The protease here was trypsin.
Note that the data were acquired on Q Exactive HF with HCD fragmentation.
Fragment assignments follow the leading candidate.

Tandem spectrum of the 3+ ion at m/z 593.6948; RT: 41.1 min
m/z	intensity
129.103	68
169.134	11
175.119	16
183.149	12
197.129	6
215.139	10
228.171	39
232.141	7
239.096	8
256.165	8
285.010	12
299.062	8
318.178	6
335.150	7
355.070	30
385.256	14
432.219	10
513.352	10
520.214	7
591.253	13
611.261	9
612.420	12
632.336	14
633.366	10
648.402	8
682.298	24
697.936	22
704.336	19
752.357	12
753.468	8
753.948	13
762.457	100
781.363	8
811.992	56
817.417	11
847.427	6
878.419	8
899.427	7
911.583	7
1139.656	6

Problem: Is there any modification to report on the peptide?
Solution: Yes. Modification entry: carbamidomethylation on the N-terminus.

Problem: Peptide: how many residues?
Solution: 14 residues.

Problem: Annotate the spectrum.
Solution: 762.457 (y12 2+), 129.103 (a1), 811.992 (y13 2+), 228.171 (a2), 697.936 (y11 2+), 175.119 (y1), 385.256 (y3), 753.948 (y12-NH3 2+), 612.420 (y5), 513.352 (y4), 256.165 (b2), 753.468 (b6), 648.402 (y10 2+), 911.583 (y7)

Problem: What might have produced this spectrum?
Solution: (+57.02)-VVEVIRDWLVKPIR (85%)

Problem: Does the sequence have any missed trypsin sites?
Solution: Total missed: 1 (after R6).

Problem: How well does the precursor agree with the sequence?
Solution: The error is +3.3 ppm, given a calculated m/z of 593.6928.